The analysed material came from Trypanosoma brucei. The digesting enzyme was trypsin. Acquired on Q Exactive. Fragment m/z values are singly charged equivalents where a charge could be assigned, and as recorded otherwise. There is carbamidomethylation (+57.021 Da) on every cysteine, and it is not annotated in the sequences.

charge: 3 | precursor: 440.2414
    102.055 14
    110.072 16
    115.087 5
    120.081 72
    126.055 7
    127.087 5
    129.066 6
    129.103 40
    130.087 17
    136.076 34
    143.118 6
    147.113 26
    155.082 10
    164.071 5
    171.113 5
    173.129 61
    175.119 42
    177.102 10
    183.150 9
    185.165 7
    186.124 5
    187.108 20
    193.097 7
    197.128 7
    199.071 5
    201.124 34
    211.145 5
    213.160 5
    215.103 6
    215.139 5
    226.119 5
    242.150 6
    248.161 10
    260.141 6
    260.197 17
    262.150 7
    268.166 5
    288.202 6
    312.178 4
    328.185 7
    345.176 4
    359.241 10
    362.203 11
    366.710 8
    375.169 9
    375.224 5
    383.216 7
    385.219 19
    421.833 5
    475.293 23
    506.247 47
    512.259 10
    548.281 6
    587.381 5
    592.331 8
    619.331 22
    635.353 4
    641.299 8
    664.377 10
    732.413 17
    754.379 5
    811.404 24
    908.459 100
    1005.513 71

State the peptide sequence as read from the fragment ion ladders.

Since the precursor at m/z 440.2414 has charge 3+, its neutral mass is 1317.702 Da.

y-ion ladder, read starting at the C-terminus, from H2O plus a proton (19.018):
y1 175.119: +156.101 = R
y2 312.178: +137.059 = H
y3 383.216: +71.038 = A
y4 512.259: +129.043 = E
y5 641.299: +129.040 = E
y6 754.379: +113.080 = L/I
y7 811.404: +57.025 = G
y8 908.459: +97.055 = P
y9 1005.513: +97.054 = P
Interval from the last y ion to the full peptide (MH+): 313.20 = an unassigned stretch

Sequence with mass gaps: <gap 313.20>PPGLEEAHR. I and L are not distinguished.

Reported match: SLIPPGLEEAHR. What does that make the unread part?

SLI accounts for the 313.20 gap (calc. 313.200).
Calculated mass 1317.704 Da; observed 1317.702 Da.

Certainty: confident, 99%
Identified fragments: {"y8": 908.459, "y9": 1005.513, "a2": 173.129, "y1": 175.119, "b2": 201.124, "y7": 811.404, "imm. H": 110.072, "imm. E": 102.055, "y4": 512.259, "y5": 641.299, "y3": 383.216, "int PGL": 268.166, "y6": 754.379, "y2": 312.178}